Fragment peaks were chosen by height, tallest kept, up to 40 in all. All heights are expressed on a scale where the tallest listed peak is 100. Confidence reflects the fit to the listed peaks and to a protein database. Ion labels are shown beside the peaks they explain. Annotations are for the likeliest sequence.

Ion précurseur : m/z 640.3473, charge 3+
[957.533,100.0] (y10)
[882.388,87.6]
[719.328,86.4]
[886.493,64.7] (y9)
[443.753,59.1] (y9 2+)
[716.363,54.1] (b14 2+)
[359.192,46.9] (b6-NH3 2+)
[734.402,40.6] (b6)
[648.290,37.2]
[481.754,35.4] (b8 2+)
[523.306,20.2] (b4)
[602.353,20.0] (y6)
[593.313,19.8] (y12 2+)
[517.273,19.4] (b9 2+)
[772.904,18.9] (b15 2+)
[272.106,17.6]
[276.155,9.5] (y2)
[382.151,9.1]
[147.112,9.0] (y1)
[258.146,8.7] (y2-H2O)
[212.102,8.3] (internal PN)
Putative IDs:
1. RHTKPNPMAGVQGGIVEK, 0.99
PTMs: none | Elemental formula: C82H139N27O24S | Calculated mass: 1918.0207 Da | Precursor error: -0.3 ppm | Explained intensity: 69% | Backbone bonds with an ion: 9 of 17 | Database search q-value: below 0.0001 | From protein: Large ribosomal subunit protein uL24 (rplX, Q88QM4) | Location: 43-60

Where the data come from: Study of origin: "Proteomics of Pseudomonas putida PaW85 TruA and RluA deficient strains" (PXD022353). The analysed material came from Pseudomonas putida KT2440. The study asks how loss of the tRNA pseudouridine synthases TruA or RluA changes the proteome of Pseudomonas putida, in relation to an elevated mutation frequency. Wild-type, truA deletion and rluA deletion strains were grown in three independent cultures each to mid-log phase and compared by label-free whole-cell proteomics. Conditions of this sample: strain: PaW85 (KT2440 isogenic); material: whole cells; genotype: wild type; medium: M9 glucose + casamino acids; time: mid-log phase. The protease used was trypsin. Acquisition instrument: LTQ Orbitrap XL.